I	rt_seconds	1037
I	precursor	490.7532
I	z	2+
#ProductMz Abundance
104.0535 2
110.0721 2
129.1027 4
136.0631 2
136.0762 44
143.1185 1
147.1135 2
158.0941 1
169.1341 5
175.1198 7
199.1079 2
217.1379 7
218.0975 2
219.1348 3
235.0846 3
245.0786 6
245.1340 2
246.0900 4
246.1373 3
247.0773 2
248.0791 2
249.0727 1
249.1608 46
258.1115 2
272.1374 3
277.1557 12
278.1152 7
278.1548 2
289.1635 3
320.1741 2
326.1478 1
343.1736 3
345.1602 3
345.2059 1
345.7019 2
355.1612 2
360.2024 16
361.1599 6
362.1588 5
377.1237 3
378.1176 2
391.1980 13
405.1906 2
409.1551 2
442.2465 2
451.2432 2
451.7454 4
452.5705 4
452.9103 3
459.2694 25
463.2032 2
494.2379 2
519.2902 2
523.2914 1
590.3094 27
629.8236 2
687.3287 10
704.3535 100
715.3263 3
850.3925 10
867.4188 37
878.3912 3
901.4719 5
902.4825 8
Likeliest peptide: IYNMVANR, 99%
Modifications: none | Formula: C42H69N13O12S | Error: +0.9 ppm | Explained intensity: 76% | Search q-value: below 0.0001 | Source protein: Isoleucine--tRNA ligase (ileS, A0A1M6CHS0)
Peak identities:
m/z 175.1198: y1
m/z 289.1635: y2
m/z 360.2024: y3
m/z 459.2694: y4
m/z 590.3094: y5
m/z 704.3535: y6
m/z 867.4188: y7
m/z 277.1557: b2
m/z 391.1980: b3
m/z 158.0941: y1-NH3
m/z 272.1374: y2-NH3
m/z 343.1736: y3-NH3
m/z 442.2465: y4-NH3
m/z 687.3287: y6-NH3
m/z 850.3925: y7-NH3
m/z 249.1608: a2
m/z 218.0975: int. NM-CO
m/z 246.0900: int. NM
m/z 278.1152: int. YN
m/z 345.1602: int. NMV
m/z 409.1551: int. YNM
m/z 104.0535: immonium M
m/z 136.0762: immonium Y

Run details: Sampled organism(s): Desulfofundulus sp. TPOSR. Sample details: strain: TPOSR (DSM 110707); genome: GCF_011393055.1; material: cells; treatment: lactate (20 mM) as electron donor; time: mid-exponential phase. The proteins were cleaved with trypsin. How were the spectra acquired? On Orbitrap Exploris 480, using HCD.